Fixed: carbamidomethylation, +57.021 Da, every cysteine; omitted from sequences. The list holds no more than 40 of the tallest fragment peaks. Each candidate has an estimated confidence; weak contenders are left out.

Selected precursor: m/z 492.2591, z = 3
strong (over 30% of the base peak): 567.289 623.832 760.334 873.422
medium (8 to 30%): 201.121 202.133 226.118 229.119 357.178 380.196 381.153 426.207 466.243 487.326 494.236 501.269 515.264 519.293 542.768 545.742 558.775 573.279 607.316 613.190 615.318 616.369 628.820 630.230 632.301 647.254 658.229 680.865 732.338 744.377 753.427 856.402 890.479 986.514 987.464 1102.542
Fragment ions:
* 487.326 = y(4)+
* 616.369 = y(5)+
* 753.427 = y(6)+
* 890.479 = y(7)+
* 567.289 = y(9)++
* 623.832 = y(10)++
* 229.119 = b(2)+
* 558.775 = y(9)-NH3++
* 615.318 = y(10)-NH3++
* 201.121 = a(2)+
* 357.178 = int INE
* 380.196 = int HEL
* 381.153 = int NEH
* 494.236 = int INEH
Rank 1: DLINEHHELINK - confident
Modified residues: none
Explained intensity: 48%
Bonds covered: 6 of 11
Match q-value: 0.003
Precursor neutral mass: 1473.755 Da
Order not shown by the fragments: D1-L2, N4-E5, L9-K12

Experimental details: Sample origin: Adineta vaga. Sample conditions: material: whole animal soluble protein extract. Enzyme used for proteolysis: trypsin. Instrument used: timsTOF Pro.